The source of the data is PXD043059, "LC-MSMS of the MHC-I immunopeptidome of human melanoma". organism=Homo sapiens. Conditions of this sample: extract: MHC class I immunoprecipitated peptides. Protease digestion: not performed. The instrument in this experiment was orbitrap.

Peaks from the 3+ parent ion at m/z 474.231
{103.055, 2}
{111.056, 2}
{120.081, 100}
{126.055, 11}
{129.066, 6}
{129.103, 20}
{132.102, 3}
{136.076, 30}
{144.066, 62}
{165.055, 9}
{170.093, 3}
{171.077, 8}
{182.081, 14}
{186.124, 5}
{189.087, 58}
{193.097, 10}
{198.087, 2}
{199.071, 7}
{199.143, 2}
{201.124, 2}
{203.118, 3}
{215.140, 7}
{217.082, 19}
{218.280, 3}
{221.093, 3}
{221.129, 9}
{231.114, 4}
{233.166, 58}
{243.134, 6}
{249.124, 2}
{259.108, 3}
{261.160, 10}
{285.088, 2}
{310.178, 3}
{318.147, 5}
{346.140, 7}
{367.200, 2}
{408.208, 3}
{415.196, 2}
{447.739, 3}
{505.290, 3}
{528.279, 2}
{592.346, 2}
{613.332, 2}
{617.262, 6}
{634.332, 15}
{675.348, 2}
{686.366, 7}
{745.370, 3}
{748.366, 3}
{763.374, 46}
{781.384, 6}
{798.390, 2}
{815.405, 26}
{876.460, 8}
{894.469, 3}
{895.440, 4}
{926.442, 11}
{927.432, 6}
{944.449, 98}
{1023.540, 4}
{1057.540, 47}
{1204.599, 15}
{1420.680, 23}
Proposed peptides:
* DTFIEERYGKY (confident)
Chemical formula: C65H93N15O21; Calculated monoisotopic mass: 1419.6670 Da; Intensity explained: 70%; Cleavages seen: 8 of 10; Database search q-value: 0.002; Protein match: CTTNBP2 N-terminal-like protein (CTTNBP2NL, Q9P2B4); Position in protein: 38-48; Taxon: Homo sapiens; Neutral mass: 1419.671 Da
Marked peaks:
| m/z | ion |
|---|---|
| 120.081 | immonium F |
| 136.076 | immonium Y |
| 182.081 | y1 |
| 186.124 | internal-GK |
| 189.087 | a2 |
| 193.097 | internal-YG-CO |
| 199.071 | b2-H2O |
| 215.140 | internal-IE-CO |
| 217.082 | b2 |
| 221.093 | internal-YG |
| 221.129 | internal-TF-CO |
| 231.114 | internal-TF-H2O |
| 233.166 | internal-FI-CO |
| 243.134 | internal-IE |
| 249.124 | internal-TF |
| 261.160 | internal-FI |
| 310.178 | y2 |
| 346.140 | b3-H2O |
| 367.200 | y3 |
| 408.208 | y6 2+ |
| 415.196 | internal-EER |
| 505.290 | internal-RYGK |
| 528.279 | internal-IEER |
| 686.366 | y5 |
| 798.390 | y6-NH3 |
| 815.405 | y6 |
| 926.442 | y7-H2O |
| 927.432 | y7-NH3 |
| 944.449 | y7 |
| 1057.540 | y8 |
| 1204.599 | y9 |
| 1420.680 | precursor |